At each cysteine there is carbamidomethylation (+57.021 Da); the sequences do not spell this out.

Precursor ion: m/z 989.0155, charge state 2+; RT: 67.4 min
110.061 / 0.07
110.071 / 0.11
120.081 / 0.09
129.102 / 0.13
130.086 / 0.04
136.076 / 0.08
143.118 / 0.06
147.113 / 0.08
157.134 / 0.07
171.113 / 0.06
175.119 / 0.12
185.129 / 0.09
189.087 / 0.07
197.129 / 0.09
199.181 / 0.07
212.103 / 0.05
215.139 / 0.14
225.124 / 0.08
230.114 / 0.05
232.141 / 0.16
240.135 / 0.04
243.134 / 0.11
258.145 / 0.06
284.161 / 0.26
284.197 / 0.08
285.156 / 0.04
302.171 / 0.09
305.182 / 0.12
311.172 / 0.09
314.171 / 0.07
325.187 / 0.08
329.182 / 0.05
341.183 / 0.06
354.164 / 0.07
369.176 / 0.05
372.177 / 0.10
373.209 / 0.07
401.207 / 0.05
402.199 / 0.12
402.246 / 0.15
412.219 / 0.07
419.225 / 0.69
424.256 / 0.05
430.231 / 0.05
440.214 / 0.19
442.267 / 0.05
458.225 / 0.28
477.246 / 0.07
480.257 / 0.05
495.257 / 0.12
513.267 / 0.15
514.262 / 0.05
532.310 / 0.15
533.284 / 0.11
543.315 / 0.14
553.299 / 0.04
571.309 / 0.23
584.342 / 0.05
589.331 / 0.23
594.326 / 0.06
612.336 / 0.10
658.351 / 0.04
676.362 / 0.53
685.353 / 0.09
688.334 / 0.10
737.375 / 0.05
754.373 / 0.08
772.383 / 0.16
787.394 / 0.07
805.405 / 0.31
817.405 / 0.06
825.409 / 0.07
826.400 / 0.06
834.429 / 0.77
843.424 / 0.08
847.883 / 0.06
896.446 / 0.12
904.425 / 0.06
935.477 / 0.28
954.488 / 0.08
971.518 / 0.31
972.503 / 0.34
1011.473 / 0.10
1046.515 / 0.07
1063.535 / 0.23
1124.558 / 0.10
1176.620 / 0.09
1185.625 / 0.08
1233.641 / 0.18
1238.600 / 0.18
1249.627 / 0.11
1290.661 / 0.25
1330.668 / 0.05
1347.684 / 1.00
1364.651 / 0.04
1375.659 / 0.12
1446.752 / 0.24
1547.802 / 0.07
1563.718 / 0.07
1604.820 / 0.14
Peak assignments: 175.119 -> y(1) +R, 232.141 -> y(2) +G, 402.246 -> y(4) +GI, 533.284 -> y(5) +M, 737.375 -> y(7) +GF, 834.429 -> y(8) +P, 935.477 -> y(9) +T, 1063.535 -> y(10) +Q, 1176.620 -> y(11) +L, 1233.641 -> y(12) +G, 1290.661 -> y(13) +G, 1347.684 -> y(14) +G, 1446.752 -> y(15) +V, 1547.802 -> y(16) +T, 1604.820 -> y(17) +G, 189.087 -> b(2) +ST, 302.171 -> b(3) +L, 373.209 -> b(4) +A, 430.231 -> b(5) +G, 817.405 -> y(8)-NH3, 1046.515 -> y(10)-NH3, 1330.668 -> y(14)-NH3, 284.161 -> b(3)-H2O, 412.219 -> b(5)-H2O, 513.267 -> b(6)-H2O, 612.336 -> b(7)-H2O, 212.103 -> internal AGT-H2O, 230.114 -> internal AGT, 240.135 -> internal GTV-H2O, 258.145 -> internal GTV, 285.156 -> internal GGGL, 329.182 -> internal AGTV, 120.081 -> immonium F
Call: STLAGTVGGGLQTPGFMGIGR
Chance of being right: 0.99
Modified residues: none; Mass error: +0.8 ppm; Matched intensity: 40%; Backbone bonds with an ion: 17 of 20; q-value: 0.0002; Measured neutral mass: 1976.016 Da; Peptide ends: one end was not made by the enzyme

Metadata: Cleavage enzyme: trypsin. Instrument: Orbitrap Exploris 480; fragmentation: HCD.